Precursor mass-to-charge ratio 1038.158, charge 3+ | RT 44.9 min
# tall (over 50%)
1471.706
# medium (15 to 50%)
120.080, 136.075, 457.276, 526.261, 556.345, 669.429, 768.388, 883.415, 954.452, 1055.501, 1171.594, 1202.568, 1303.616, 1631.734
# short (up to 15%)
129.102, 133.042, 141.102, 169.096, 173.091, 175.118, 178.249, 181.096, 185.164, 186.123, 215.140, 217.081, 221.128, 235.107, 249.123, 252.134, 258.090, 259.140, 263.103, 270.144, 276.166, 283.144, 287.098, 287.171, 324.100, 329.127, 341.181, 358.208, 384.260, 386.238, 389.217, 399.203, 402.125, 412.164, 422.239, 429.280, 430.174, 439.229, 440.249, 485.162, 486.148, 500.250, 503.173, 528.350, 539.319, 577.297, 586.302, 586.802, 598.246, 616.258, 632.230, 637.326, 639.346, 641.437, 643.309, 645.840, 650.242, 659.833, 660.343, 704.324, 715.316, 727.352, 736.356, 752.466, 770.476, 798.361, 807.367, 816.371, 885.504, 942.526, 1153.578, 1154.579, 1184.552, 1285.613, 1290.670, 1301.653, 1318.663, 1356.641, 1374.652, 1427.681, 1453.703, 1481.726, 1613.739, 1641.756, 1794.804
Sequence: ATK(+57.02)VVLTDGNDFYC(+57.02)PATFTADEISYTR - likely; alternatively (+57.02)-ATKVVLTDGNDFYC(+57.02)PATFTADEISYTR - unlikely
Neutral mass: 3111.452 Da
Peak annotations for the leading candidate: 120.080 = immonium F | 133.042 = immonium C(cam) | 136.075 = immonium Y | 141.102 = internal PA-CO | 169.096 = internal PA | 173.091 = b2+ | 175.118 = y1+ | 215.140 = internal LT | 217.081 = internal TD | 221.128 = internal TF-CO | 235.107 = internal DF-CO | 249.123 = internal TF | 252.134 = internal PAT-H2O | 258.090 = internal C(+57.02)P | 259.140 = y2-NH3+ | 263.103 = internal DF | 270.144 = internal PAT | 276.166 = y2+ | 287.098 = internal DGN | 287.171 = internal TK(+57.02) | 324.100 = internal YC(+57.02) | 329.127 = internal C(+57.02)PA | 341.181 = b3-NH3+ | 358.208 = b3+ | 384.260 = internal K(+57.02)VV | 386.238 = internal TK(+57.02)V | 402.125 = internal DGND | 429.280 = a4+ | 430.174 = internal C(+57.02)PAT | 439.229 = y3+ | 440.249 = b4-NH3+ | 457.276 = b4+ | 526.261 = y4+ | 528.350 = a5+ | 539.319 = b5-NH3+ | 556.345 = b5+ | 577.297 = b11-H2O++ | 586.302 = b11++ | 586.802 = b11++ isotope | 639.346 = y5+ | 641.437 = a6+ | 643.309 = y11-H2O++ | 659.833 = b12++ | 669.429 = b6+ | 727.352 = y13-H2O++ | 736.356 = y13++ | 752.466 = b7-H2O+ | 768.388 = y6+ | 770.476 = b7+ | 807.367 = y14-H2O++ | 816.371 = y14++ | 883.415 = y7+ | 885.504 = b8+ | 942.526 = b9+ | 954.452 = y8+ | 1055.501 = y9+ | 1153.578 = b11-H2O+ | 1154.579 = b11-H2O+ isotope | 1171.594 = b11+ | 1184.552 = y10-H2O+ | 1202.568 = y10+ | 1285.613 = y11-H2O+ | 1290.670 = a12+ | 1303.616 = y11+ | 1318.663 = b12+ | 1356.641 = y12-H2O+ | 1374.652 = y12+ | 1453.703 = y13-H2O+ | 1471.706 = y13+ | 1481.726 = b13+ | 1613.739 = y14-H2O+ | 1631.734 = y14+ | 1641.756 = b14+ | 1794.804 = y15+

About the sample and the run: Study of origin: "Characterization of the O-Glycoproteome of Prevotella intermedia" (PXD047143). Source organism: Prevotella intermedia ATCC 25611 = DSM 20706. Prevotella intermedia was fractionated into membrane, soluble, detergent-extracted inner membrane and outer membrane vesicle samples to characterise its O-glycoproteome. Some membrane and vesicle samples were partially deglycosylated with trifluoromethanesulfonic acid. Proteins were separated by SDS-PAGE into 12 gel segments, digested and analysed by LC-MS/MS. The proteins underwent trypsin digestion. Source instrument: Orbitrap Fusion Lumos.